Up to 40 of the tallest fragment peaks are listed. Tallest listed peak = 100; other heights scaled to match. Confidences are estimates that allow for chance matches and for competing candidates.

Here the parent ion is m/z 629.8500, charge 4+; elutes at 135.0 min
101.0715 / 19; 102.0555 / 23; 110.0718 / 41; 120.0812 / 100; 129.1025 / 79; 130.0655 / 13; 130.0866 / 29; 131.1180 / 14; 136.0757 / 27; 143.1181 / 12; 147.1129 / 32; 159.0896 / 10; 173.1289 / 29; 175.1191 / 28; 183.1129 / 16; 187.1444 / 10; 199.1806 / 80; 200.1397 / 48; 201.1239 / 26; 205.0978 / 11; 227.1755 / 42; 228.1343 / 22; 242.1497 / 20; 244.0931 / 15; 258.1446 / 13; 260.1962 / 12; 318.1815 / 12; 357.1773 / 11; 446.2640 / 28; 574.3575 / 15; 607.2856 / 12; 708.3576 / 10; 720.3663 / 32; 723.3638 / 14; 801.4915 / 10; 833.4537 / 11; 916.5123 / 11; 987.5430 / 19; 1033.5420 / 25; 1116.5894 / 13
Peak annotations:
147.1129 y1
446.2640 y4
574.3575 y5
801.4915 y7
916.5123 y8
987.5430 y9
1116.5894 y10
227.1755 b2
129.1025 y1-H2O
130.0866 y1-NH3
258.1446 y2-H2O
723.3638 y13-NH3++
199.1806 a2
200.1397 NL-CO internal
228.1343 NL internal
242.1497 LQ internal
244.0931 NE internal
357.1773 NEL internal
101.0715 imm(Q)
102.0555 imm(E)
120.0812 imm(F)
Top candidate: LLLQNELKTQAFEADNLKGLEK with an M+1 precursor
Reliability: 90%
Elemental formula: C112H187N29O36
Bond coverage: 8 of 21
Stretches of unproven order: L3-F12, N16-L17, G19-E21

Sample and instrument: The sample derives from Homo sapiens. Sample details: material: peripheral blood mononuclear cells; treatment: untreated control; extract: cytoplasmic proteins; method: LC-MS/MS, Q Exactive. Enzyme used for proteolysis: trypsin. Method used for fragmentation: HCD.